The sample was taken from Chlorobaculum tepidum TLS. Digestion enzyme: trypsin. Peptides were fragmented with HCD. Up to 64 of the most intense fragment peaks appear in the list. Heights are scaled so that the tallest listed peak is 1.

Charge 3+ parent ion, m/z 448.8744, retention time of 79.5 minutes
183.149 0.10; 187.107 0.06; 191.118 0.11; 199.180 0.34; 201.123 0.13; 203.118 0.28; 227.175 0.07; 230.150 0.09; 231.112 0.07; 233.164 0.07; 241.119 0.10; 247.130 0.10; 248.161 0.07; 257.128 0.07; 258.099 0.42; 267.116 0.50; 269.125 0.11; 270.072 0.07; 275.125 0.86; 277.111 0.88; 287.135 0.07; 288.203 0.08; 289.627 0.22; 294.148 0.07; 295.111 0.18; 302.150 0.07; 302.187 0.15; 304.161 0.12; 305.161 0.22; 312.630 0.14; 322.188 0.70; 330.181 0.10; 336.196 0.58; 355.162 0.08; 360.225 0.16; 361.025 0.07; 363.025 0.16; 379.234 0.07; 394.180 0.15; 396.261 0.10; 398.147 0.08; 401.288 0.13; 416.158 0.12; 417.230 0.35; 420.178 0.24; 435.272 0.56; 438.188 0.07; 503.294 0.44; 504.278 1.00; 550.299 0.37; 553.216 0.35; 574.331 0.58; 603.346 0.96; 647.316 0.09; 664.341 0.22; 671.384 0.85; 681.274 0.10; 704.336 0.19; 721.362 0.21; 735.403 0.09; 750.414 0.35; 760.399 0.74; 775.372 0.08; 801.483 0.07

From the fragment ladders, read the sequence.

At charge 3+, a precursor m/z of 448.8744 gives a neutral mass of 1343.601 Da.

y ladder from the C-terminus, baseline water + proton = 19.018:
y2 322.188: +303.170 = tentatively F + R, order unknown
y3 435.272: +113.084 = L/I
y4 550.299: +115.027 = D
y5 664.341: +114.042 = N
y6 721.362: +57.021 = G
Final y -> MH+: 623.25 = a stretch of undetermined residues

b-ion series, N-terminus onward, starting at 1.007 (a proton):
b2 275.125: +274.118 = a gap consistent with H + H
b3 438.188: +163.063 = Y
b4 553.216: +115.028 = D
b ion 681.274: +128.058 = tentatively Q, or A + G, order unknown

b 553.216 plus y 721.362 differs from the neutral mass plus two protons by 71.04 = A

From these steps alone: [274.118 Da]YDAGNDL[303.170 Da]. Each L may be isoleucine.

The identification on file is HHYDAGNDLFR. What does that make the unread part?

Gap 274.118 -> HH (274.118)
Gap 303.170 -> FR (303.170)
Calculated mass 1343.601 Da; observed 1343.601 Da.

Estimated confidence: 99%
What each peak is: 247.130 a2, 275.125 b2, 277.111 b4 2+, 305.161 y2-NH3, 312.630 b5 2+, 322.188 y2, 416.158 internal HYD, 420.178 b3-H2O, 435.272 y3, 438.188 b3, 550.299 y4, 553.216 b4, 647.316 y5-NH3, 664.341 y5, 681.274 b6, 704.336 y6-NH3, 721.362 y6, 775.372 y7-NH3